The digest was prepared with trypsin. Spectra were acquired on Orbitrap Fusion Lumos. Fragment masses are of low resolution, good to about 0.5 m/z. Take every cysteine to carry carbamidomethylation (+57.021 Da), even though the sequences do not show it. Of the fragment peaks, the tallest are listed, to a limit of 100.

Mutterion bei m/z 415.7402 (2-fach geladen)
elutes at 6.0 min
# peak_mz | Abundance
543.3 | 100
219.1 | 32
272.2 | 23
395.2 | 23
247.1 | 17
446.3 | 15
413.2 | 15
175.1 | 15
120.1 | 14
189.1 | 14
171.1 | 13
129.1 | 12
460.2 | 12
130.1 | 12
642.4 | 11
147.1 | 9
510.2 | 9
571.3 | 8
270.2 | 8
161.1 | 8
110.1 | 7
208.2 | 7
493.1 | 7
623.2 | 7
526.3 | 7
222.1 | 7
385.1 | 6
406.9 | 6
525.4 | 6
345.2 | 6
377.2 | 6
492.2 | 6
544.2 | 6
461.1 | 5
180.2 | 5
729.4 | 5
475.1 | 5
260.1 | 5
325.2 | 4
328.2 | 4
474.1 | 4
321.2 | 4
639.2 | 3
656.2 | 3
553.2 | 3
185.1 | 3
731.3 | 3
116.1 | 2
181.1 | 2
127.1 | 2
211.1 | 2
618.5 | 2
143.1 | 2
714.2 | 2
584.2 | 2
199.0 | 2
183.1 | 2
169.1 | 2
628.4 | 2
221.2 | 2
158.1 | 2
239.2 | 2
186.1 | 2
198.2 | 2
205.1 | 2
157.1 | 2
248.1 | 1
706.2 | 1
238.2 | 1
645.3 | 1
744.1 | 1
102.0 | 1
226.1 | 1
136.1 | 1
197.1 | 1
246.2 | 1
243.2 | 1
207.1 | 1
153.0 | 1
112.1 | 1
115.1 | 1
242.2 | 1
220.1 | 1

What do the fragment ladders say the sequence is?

The precursor at m/z 415.7402, charge 2+, has a neutral mass of 829.466 Da.

In the y series, reading runs from the C-terminus and begins at water plus a proton (19.018):
y1 175.1: +156.1 = R
y3 345.2: +170.1 = a gap that could be A + V, or G + L/I
y4 446.3: +101.1 = T
y5 543.3: +97.0 = P
y6 642.4: +99.1 = V
y7 729.4: +87.0 = S
Difference between MH+ and the last y ion: 101.1 = T

b series read N-terminus first; origin at a proton (1.007):
b2 189.1: +188.1 = a gap that could be G + M, or S + T
b4 385.1: +196.0 = a gap that could be P + V

So far the sequence reads TSVPT[gap 170.1]R, with masses in place of the unread parts.

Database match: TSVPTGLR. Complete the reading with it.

GL accounts for the 170.1 gap (calc. 170.106).
Its calculated mass is 829.466 Da, and the precursor gives 829.466.

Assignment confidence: almost certain, 99%
Assignments: y5 (543.3); y5^2+ (272.2); y4 (446.3); y1 (175.1); b2 (189.1); b2-H2O (171.1); y6 (642.4); a2 (161.1); b4 (385.1); y3 (345.2); y5 M+1 (544.2); y7 (729.4); a3 (260.1); y3-NH3 (328.2)